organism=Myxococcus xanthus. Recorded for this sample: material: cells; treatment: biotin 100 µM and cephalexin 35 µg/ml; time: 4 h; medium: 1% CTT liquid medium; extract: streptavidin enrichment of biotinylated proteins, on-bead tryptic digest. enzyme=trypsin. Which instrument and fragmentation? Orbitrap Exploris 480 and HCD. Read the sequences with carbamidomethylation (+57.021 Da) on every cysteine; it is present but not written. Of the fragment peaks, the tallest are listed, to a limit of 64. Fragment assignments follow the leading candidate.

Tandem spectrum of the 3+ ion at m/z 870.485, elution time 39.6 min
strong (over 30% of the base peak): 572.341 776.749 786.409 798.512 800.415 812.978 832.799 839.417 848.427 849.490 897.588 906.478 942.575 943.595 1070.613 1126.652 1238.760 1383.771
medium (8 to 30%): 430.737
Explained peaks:
572.341	y5
798.512	y7
897.588	y8
1383.771	y12
812.978	y14++
1126.652	y20++
832.799	y22+++
800.415	b14++
906.478	b16++
848.427	b15-NH3++
Possible sequences:
* LPM[Oxidation]IATLNDLKEEDLVIILSQPK (prob. 0.90)
PTMs: oxidation on M3
Backbone bonds with an ion: 8 of 22
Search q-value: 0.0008
Measured neutral mass: 2608.433 Da
Order not fixed by the main ion series: P2-M3, I4-D9, L10-K11, E12-D14, L19-K23